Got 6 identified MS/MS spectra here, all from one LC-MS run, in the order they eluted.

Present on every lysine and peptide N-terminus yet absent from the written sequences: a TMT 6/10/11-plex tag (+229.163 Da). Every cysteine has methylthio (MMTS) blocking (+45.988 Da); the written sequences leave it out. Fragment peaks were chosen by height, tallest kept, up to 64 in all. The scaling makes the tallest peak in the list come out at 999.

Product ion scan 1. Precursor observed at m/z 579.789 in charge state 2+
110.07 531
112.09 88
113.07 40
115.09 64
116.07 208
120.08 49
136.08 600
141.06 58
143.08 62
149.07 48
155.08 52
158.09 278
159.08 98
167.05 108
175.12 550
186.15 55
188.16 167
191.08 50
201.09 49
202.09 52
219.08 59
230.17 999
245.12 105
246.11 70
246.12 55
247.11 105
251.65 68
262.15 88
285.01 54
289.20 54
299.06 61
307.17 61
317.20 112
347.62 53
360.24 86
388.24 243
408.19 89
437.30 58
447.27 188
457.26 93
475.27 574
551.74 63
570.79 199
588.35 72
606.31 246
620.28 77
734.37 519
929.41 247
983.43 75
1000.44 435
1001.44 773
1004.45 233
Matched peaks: 112.09 [Imm-R-NH3], 136.08 [Imm-Y], 141.06 [int(AS-H2O)], 158.09 [y1-NH3], 159.08 [int(AS)], 175.12 [y1], 191.08 [int(SM-CO)], 219.08 [int(SM)], 230.17 [cleaved tag], 245.12 [y2-NH3], 262.15 [y2], 289.20 [a1], 317.20 [b1], 360.24 [a2], 388.24 [b2], 408.19 [y3-NH3], 447.27 [a3], 457.26 [b3-H2O], 475.27 [b3], 570.79 [precursor-H2O 2+], 606.31 [b4], 734.37 [b5]
Potential peptides:
#1 SASMQYSR | 99%
Modified residues: only the fixed ones; Explained intensity: 57%

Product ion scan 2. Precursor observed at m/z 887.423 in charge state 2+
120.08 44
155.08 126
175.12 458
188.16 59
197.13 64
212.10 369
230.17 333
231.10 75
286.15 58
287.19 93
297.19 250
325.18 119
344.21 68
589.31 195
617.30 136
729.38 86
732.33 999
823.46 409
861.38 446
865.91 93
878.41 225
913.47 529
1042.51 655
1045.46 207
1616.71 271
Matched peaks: 155.08 [int(PG)], 175.12 [y1], 212.10 [int(PGG)], 230.17 [cleaved tag], 231.10 [int(TE)], 286.15 [y2-H2O], 287.19 [b1], 325.18 [int(PGGL)], 344.21 [b2], 589.31 [a5], 617.30 [b5], 729.38 [y7], 732.33 [b6], 861.38 [b7], 878.41 [precursor-H2O 2+], 913.47 [y9], 1042.51 [y10], 1045.46 [b9]
Potential peptides:
#1 GGGSEDEPSPGGLTER | 90%
Modified residues: only the fixed ones; Explained intensity: 81%; Protein's organism: Rattus norvegicus

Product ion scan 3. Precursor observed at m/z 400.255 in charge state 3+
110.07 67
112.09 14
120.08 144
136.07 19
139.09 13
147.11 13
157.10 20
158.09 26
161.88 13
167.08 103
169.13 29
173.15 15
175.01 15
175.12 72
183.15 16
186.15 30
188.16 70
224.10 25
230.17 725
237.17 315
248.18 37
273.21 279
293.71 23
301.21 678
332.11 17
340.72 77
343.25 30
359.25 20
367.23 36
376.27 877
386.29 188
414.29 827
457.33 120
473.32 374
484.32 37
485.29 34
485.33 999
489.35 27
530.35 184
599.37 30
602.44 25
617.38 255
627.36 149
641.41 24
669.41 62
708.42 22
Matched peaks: 230.17 [cleaved tag], 237.17 [y2 2+], 273.21 [a1], 301.21 [b1], 359.25 [y1-NH3], 376.27 [y1], 386.29 [a2], 414.29 [b2], 457.33 [a3], 473.32 [y2], 485.33 [b3], 530.35 [y3], 599.37 [y4-H2O], 617.38 [y4], 641.41 [a5], 669.41 [b5], 708.42 [b6-H2O]
Potential peptides:
#1 ALAPSGPK | 99%
Modified residues: only the fixed ones; Explained intensity: 83%; Protein's organism: Rattus norvegicus

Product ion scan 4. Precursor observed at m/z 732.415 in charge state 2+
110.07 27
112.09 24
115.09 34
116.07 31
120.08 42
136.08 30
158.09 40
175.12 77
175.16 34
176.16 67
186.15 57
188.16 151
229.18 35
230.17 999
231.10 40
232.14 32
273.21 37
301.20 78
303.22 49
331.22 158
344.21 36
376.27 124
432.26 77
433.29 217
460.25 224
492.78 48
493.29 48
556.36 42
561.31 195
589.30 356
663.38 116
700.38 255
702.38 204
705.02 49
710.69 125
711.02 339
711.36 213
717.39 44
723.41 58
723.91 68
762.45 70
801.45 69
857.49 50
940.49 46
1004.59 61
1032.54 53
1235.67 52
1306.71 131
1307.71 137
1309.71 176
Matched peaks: 230.17 [cleaved tag], 303.22 [a1], 331.22 [b1], 376.27 [y1], 432.26 [a2], 433.29 [y2], 460.25 [b2], 561.31 [a3], 589.30 [b3], 663.38 [y4], 702.38 [b4], 723.41 [precursor-H2O 2+], 723.91 [precursor-H2O 2+ 13C], 762.45 [y5], 801.45 [b5]
Potential peptides:
#1 TEEIVTEGK | 99%
Modified residues: only the fixed ones; Explained intensity: 52%; Protein's organism: Rattus norvegicus

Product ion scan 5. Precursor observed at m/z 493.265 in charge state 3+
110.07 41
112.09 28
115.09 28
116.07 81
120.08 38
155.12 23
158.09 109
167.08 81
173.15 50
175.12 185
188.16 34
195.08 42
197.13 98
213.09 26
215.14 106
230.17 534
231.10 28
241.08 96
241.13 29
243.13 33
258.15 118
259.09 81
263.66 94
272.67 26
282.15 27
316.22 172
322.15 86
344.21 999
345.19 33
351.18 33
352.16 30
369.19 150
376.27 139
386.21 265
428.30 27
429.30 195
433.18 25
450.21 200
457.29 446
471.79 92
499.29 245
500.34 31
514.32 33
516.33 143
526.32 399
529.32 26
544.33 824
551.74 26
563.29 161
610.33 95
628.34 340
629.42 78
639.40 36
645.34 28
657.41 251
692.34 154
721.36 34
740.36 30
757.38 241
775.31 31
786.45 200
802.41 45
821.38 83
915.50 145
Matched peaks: 112.09 [Imm-R-NH3], 158.09 [y1-NH3], 175.12 [y1], 215.14 [int(LE-CO)], 230.17 [cleaved tag], 231.10 [int(EE-CO)], 241.08 [int(EE-H2O)], 243.13 [int(LE)], 258.15 [y2-CH4SO], 259.09 [int(EE)], 282.15 [y4 2+], 316.22 [a1], 322.15 [y2], 344.21 [b1], 386.21 [y3-CH4SO], 429.30 [a2], 433.18 [y3-NH3], 450.21 [y3], 457.29 [b2], 499.29 [y4-CH4SO], 516.33 [a3], 526.32 [b3-H2O], 544.33 [b3], 563.29 [y4], 628.34 [y5-CH4SO], 629.42 [a4], 639.40 [b4-H2O], 657.41 [b4], 692.34 [y5], 757.38 [y6-CH4SO], 786.45 [b5], 821.38 [y6], 915.50 [b6]
Potential peptides:
#1 NLSLEELQM(ox)R | 99%
Modified residues: oxidation on M9; Explained intensity: 82%

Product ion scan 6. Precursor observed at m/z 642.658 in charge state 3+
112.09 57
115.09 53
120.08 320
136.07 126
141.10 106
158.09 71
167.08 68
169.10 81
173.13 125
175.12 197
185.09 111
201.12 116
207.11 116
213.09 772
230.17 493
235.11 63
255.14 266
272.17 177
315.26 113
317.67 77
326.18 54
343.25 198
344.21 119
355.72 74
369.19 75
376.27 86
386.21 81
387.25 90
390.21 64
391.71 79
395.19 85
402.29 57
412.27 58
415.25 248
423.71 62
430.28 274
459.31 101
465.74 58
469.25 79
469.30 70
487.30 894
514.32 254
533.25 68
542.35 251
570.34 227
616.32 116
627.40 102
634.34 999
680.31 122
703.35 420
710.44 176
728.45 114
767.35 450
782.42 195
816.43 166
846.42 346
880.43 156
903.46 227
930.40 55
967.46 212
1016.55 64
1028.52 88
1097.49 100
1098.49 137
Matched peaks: 112.09 [Imm-R-NH3], 120.08 [Imm-F], 158.09 [y1-NH3], 173.13 [int(LS-CO)], 175.12 [y1], 185.09 [int(PD-CO)], 201.12 [int(LS)], 207.11 [int(SF-CO)], 213.09 [int(PD)], 230.17 [cleaved tag], 235.11 [int(SF)], 255.14 [y2-NH3], 272.17 [y2], 315.26 [a1], 343.25 [b1], 369.19 [y3-NH3], 386.21 [y3], 402.29 [a2], 412.27 [b2-H2O], 430.28 [b2], 459.31 [a3], 469.25 [y4-CH4SO], 469.30 [b3-H2O], 487.30 [b3], 533.25 [y4], 570.34 [b4-CH4SO], 616.32 [y5-CH4SO], 634.34 [b4], 680.31 [y5], 703.35 [y6-CH4SO], 767.35 [y6], 782.42 [b6-CH4SO], 816.43 [y7-CH4SO], 846.42 [b6], 880.43 [y7], 903.46 [y8-CH4SO], 967.46 [y8], 1016.55 [y9-CH4SO], 1028.52 [b8-H2O]
Potential peptides:
#1 LSGM(ox)PDLSLSFM(ox)NPR | 99%
Modified residues: oxidation on M4 and oxidation on M12; Explained intensity: 76%
Likely co-fragmented peptide: NAVITVPAYFNDSQR/3 at m/z 642.01, with 390.21 [y3], 415.25 [b2], 514.32 [b3], 627.40 [b4], 728.45 [b5], 1097.49 [y9]

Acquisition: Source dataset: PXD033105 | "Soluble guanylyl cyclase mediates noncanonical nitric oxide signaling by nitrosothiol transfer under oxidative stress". Species in the dataset: Mus musculus and Rattus norvegicus. Proteins were proteolysed with trypsin. Tandem mass spectra were obtained on Q Exactive HF.